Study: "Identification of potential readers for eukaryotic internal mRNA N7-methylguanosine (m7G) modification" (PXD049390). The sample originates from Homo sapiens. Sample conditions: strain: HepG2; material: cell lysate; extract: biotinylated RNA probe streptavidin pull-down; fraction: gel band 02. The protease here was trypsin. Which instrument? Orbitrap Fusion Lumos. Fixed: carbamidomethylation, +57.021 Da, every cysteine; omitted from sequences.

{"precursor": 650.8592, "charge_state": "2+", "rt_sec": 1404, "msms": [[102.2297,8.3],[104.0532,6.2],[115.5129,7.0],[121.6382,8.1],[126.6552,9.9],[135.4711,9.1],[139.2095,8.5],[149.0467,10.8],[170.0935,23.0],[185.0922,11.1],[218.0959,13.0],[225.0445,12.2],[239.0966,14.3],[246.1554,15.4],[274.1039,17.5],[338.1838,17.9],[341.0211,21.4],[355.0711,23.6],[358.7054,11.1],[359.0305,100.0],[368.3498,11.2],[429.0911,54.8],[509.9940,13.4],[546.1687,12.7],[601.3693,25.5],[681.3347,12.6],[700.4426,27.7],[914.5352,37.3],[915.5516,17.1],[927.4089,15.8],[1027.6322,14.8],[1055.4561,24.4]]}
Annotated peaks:
246.16	y2
601.37	y5
700.44	y6
914.54	y8
1027.63	y9
274.10	b3
Likeliest peptide: GDTLDVVLLEAR (confidence 90%)
Formula: C56H97N15O20
Monoisotopic mass: 1299.7034 Da
Mass error: +0.3 ppm
Intensity explained: 22%
Backbone bonds with an ion: 5 of 11
Source protein: Transcription initiation factor TFIID subunit 3 (TAF3, Q5VWG9)
Position in protein: 202-213
Taxon: Homo sapiens
Precursor neutral mass: 1299.704 Da